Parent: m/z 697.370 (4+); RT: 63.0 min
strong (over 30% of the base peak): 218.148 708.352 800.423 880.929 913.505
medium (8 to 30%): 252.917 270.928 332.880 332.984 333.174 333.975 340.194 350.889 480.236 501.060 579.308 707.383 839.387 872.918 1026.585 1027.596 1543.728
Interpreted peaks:
* 218.15 = y2 +AK
* 333.17 = y3 +D
* 480.24 = y4 +F
* 579.31 = y5 +V
* 708.35 = y6 +E
* 839.39 = y7 +M
* 880.93 = y15^2
* 800.42 = b7
* 913.51 = b8 +L
* 1026.59 = b9 +L
* 1027.60 = b9 M+1
Best hit: KPFAQIDLLPNREPLSQMEVFDAK [fairly high]
Mods: none | Theoretical neutral mass: 2785.4473 Da | Intensity explained: 77% | Backbone bonds with an ion: 9 of 23 | Protein: Ribosome biogenesis protein NSA1 (NSA1, P53136) | Residues: 289-312 | Species: Saccharomyces cerevisiae | Observed mass: 2785.451 Da | Order not shown by the fragments: K1-D7, P10-Q17, A23-K24

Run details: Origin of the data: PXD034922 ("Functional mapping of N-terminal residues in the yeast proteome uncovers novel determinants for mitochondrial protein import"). Sample origin: Saccharomyces cerevisiae. The sample: strain: BY4741; material: cells; genotype: NAT3-protein A tagged; treatment: bait Nat3p (NatB); extract: IgG affinity purification of translating ribosomes (sel-TRAP). Peptides were produced with trypsin as the protease. Which instrument and fragmentation? Q Exactive and HCD.